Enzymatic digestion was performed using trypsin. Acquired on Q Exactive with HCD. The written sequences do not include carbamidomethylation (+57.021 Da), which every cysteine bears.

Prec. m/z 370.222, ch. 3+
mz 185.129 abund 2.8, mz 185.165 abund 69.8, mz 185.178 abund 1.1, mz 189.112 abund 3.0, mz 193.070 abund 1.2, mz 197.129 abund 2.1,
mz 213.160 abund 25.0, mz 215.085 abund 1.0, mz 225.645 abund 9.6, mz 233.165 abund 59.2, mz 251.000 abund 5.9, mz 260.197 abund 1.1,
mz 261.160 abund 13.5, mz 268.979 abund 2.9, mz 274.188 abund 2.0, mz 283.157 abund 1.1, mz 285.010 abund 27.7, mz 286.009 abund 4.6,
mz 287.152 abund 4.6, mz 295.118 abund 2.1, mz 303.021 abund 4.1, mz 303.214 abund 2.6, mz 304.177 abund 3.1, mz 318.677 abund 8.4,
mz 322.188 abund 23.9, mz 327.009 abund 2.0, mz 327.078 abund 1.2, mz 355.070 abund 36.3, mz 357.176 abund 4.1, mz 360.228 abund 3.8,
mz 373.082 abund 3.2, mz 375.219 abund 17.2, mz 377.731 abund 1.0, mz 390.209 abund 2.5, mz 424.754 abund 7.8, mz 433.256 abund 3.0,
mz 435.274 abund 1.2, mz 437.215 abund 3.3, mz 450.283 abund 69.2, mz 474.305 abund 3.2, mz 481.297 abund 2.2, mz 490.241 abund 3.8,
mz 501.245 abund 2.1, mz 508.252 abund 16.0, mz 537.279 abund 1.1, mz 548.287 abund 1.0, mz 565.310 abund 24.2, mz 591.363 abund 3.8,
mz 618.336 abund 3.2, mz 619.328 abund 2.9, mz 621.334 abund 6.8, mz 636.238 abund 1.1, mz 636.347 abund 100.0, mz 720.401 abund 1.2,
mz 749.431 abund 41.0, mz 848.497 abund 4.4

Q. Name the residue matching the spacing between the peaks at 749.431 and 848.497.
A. Taking the difference yields 99.066, in agreement with valine (V), residue mass 99.068.

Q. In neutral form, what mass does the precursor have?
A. (m/z − 1.00728) × 3 = 1107.644 Da.

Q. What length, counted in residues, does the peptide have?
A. 9 residues.

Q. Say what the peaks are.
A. 303.214 (y2 +RK); 450.283 (y3 +F); 225.645 (y3^2); 565.310 (y4 +D); 283.157 (y4^2); 636.347 (y5 +A); 318.677 (y5^2); 749.431 (y6 +I); 375.219 (y6^2); 848.497 (y7 +V); 424.754 (y7^2); 481.297 (y8^2 +I); 261.160 (b2 +FI); 360.228 (b3 +V); 433.256 (y3-17); 548.287 (y4-17); 618.336 (y5-18); 233.165 (a2); 185.129 (int IA); 185.165 (int IV-28); 213.160 (int IV); 304.177 (int FR); 490.241 (int ADFR)

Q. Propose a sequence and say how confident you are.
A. FIVIADFRK
P(correct): 99%
Other contenders: none close

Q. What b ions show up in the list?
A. b2 and b3.

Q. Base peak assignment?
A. The identity of the m/z 636.347 peak is y5: the last 5 residues (ADFRK), charge 1+.